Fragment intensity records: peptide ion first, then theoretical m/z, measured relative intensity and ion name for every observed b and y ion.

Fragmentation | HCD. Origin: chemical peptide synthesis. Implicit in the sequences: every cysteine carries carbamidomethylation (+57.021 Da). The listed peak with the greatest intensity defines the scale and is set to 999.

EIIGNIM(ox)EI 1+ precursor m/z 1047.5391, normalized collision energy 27
243.134 299 b2
408.180 999 y3
521.264 445 y4
527.282 734 b5
640.366 711 b6
787.402 274 b7
805.412 798 y7
916.444 285 b8

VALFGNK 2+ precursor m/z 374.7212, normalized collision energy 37
147.113 338 y1
171.113 536 b2
233.126 17 y4++
261.156 646 y2
284.197 15 b3
289.668 4 y5++
318.177 999 y3
465.246 798 y4
578.330 184 y5
649.367 163 y6

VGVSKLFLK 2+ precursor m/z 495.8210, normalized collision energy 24
147.113 208 y1
157.097 114 b2
256.166 91 b3
260.197 71 y2
343.198 37 b4
368.242 44 y6++
407.265 57 y3
417.776 359 y7++
422.768 7 b8++
446.287 999 y8++
471.293 29 b5
520.349 91 y4
584.377 50 b6
648.444 86 y5
731.445 87 b7
735.476 461 y6
834.545 124 y7
844.529 200 b8
891.566 212 y8

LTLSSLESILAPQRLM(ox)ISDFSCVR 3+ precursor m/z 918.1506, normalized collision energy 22
175.119 15 y1
215.139 57 b2
415.255 34 b4
502.287 30 b5
521.250 20 y4
615.371 51 b6
668.318 14 y5
700.345 47 y11++
744.414 73 b7
812.900 999 y13++
831.446 51 b8
848.419 695 y14++
870.377 26 y7
885.495 20 b16++
904.961 566 y15++
942.037 18 b17++
944.530 75 b9
961.503 155 y16++
983.461 20 y8
1005.019 262 y17++
1057.614 78 b10
1069.540 273 y18++
1126.082 125 y19++
1128.651 99 b11
1169.598 123 y20++
1213.114 110 y21++
1269.656 42 y22++

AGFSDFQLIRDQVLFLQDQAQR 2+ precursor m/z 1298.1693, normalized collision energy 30
175.119 190 y1
374.215 41 y3
502.273 999 y4
617.300 45 y5
745.359 70 y6
753.320 34 b7
858.443 60 y7
865.471 44 y14++
866.404 44 b8
986.042 31 y16++
1005.511 75 y8
1059.576 805 y17++
1118.595 90 y9
1135.589 46 b10
1250.616 312 b11
1345.722 295 y11
1460.749 59 y12